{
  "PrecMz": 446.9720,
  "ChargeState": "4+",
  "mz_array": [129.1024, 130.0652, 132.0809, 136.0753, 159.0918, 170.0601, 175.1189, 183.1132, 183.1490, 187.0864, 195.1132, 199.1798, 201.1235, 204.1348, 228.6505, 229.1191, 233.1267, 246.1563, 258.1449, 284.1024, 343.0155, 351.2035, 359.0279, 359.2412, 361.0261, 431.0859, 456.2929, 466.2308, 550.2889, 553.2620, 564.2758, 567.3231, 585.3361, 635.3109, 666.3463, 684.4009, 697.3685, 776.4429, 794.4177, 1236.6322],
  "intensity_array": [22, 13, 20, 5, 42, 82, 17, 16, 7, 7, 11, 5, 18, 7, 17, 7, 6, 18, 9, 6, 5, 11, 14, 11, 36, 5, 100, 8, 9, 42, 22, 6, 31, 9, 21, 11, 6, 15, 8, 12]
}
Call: WNTFHDGDKVEPIAR
Confidence: 0.99
Mods: none
Monoisotopic mass: 1783.8642 Da
Mass error: -3.0 ppm
Bonds covered: 8 of 14
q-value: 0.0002
Species: Verticillium dahliae
Termini: one end was not made by the enzyme
Residues whose order the peaks leave open: W1-F4, D6-K9
Assignments:
175.1189  y1
246.1563  y2
359.2412  y3
456.2929  y4
228.6505  y4++
585.3361  y5
684.4009  y6
550.2889  y10++
1236.6322  y11
567.3231  y5-H2O
284.1024  b2-NH3
159.0918  imm. W

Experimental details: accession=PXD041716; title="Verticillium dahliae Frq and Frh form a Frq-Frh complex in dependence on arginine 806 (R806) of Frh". Sample source (organism): Verticillium dahliae JR2. Conditions of this sample: strain: JR2; material: mycelium; medium: simulated xylem medium; time: 2 days; extract: GFP pull-down eluate. The sample was digested using trypsin. The mass spectrometer used for acquisition was Q Exactive HF. Note that fragments of known charge are reported as if singly charged.